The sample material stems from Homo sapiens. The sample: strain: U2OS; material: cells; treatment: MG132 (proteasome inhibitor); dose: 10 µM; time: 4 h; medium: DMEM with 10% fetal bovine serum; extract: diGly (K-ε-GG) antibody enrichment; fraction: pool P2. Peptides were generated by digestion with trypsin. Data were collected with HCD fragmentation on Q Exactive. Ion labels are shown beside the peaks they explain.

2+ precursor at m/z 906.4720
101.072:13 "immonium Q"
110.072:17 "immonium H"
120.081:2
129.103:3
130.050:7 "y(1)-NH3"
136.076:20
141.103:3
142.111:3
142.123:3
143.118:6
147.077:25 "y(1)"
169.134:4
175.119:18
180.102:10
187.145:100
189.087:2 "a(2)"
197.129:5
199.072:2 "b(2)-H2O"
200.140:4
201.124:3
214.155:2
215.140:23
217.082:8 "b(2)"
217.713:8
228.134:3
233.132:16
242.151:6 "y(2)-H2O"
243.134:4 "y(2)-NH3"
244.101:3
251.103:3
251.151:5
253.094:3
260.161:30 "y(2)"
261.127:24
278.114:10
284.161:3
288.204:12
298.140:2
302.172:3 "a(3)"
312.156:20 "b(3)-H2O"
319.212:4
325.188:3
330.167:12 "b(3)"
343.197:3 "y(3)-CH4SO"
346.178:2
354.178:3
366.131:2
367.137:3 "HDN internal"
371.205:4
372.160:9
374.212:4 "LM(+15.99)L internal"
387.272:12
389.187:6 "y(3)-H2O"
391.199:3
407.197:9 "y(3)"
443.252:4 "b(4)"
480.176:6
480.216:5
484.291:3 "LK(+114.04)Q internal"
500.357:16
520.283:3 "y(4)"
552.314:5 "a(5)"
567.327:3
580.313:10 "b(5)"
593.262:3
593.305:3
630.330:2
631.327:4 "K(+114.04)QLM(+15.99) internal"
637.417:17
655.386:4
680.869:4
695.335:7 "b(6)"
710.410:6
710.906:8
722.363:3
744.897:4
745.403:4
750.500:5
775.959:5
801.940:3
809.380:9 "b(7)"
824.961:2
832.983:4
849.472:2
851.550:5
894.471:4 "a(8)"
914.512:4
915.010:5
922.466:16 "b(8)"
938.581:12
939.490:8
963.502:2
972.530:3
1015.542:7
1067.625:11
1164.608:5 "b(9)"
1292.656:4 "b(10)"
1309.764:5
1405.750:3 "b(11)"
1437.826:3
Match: DTILHDNLK(+114.04)QLM(+15.99)LQ
Chance of being right: 0.99
PTMs: a diglycine remnant of ubiquitin on K9 and oxidation on M12 | Molecular formula: C77H130N22O26S | Calculated mass: 1810.9247 Da | Precursor mass error: +2.6 ppm | Intensity explained: 33% | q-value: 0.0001 | Neutral mass: 1810.929 Da | Stretches of unproven order: D1-T2